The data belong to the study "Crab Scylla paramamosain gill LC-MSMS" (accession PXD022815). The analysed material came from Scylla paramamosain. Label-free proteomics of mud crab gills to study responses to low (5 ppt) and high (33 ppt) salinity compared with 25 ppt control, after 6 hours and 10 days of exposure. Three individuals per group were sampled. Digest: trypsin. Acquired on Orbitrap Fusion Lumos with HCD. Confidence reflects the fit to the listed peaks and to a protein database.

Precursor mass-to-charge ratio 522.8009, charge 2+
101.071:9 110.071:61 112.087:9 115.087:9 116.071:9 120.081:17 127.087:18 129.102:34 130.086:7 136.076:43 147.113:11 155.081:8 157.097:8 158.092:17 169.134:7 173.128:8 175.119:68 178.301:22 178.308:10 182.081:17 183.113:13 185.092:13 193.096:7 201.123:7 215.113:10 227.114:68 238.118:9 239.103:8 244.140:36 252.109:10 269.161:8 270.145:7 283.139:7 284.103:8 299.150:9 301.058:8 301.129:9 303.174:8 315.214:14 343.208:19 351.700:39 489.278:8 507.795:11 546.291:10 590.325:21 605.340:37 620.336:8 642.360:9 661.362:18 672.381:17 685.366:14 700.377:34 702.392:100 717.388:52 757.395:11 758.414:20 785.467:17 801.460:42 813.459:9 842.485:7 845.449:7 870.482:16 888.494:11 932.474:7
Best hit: SRVPPYLGR
Probability: 99%
Not ruled out: none
Molecular formula: C47H77N15O12
Mass error: -0.3 ppm
Explained intensity: 53%
Bonds covered: 7 of 8
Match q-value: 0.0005
Termini: one end was not made by the enzyme
Order not shown by the fragments: S1-R2
Assignments: y6 = 702.39, b2-NH3 = 227.11, y1 = 175.12, imm Y = 136.08, y7 = 801.46, y6++ = 351.70, y5 = 605.34, b2 = 244.14, b6 = 700.38, b3 = 343.21, y1-NH3 = 158.09, a7 = 785.47, a6 = 672.38, b8 = 870.48, y6-NH3 = 685.37, a3 = 315.21, y2-NH3 = 215.11, b7 = 813.46, imm R-NH3 = 112.09, y5++ = 303.17, b5++ = 269.16, a8 = 842.49